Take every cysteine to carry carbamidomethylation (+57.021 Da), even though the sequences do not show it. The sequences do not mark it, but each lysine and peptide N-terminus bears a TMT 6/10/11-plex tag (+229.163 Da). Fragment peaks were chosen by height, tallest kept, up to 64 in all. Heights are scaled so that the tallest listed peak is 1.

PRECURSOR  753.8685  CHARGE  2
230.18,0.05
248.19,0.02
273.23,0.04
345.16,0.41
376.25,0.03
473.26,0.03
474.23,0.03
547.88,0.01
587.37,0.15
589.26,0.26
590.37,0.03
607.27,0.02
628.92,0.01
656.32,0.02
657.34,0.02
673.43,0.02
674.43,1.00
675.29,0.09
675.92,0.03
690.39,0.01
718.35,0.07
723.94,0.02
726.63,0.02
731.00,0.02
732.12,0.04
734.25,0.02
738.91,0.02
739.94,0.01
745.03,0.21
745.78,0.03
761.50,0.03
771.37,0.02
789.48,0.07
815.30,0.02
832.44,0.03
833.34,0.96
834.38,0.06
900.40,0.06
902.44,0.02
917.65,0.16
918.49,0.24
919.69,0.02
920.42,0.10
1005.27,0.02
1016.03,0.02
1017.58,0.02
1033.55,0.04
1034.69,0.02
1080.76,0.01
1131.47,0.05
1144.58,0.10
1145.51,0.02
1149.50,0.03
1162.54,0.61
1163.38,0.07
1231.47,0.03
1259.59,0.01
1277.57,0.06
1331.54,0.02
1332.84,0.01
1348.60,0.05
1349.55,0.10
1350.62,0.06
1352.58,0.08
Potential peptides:
* N[Deamidated]EDEDSPNK (99%)
Modified residues: deamidation on N1 | Molecular formula: C56[13C]8H101N13[15N]2O26 | Theoretical neutral mass: 1505.7251 Da | Error: -1.8 ppm | Explained intensity: 80% | Backbone bonds with an ion: 7 of 8 | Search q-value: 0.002 | Taxon: Homo sapiens | Order taken from the database: P7-N8
What each peak is: b_1 (345.16) | y_1 (376.25) | y_2-NH3 (473.26) | b_2 (474.23) | y_3 (587.37) | b_3 (589.26) | b_3 13C (590.37) | y_4-NH3 (657.34) | y_4 (674.43) | y_4 13C (675.29) | b_4 (718.35) | parent-H2O++ (745.03) | y_5-H2O (771.37) | y_5 (789.48) | b_5-H2O (815.30) | b_5 (833.34) | b_5 13C (834.38) | y_6-H2O (900.40) | y_6 (918.49) | b_6 (920.42) | y_7 (1033.55) | y_7 13C (1034.69) | b_8 (1131.47) | y_8-H2O (1144.58) | y_8 (1162.54) | y_8 13C (1163.38)

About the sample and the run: Sample organism: Homo sapiens. Protease for the digest: trypsin. Acquisition: CID on Orbitrap Fusion Lumos. Fragment tolerance: 0.5 m/z.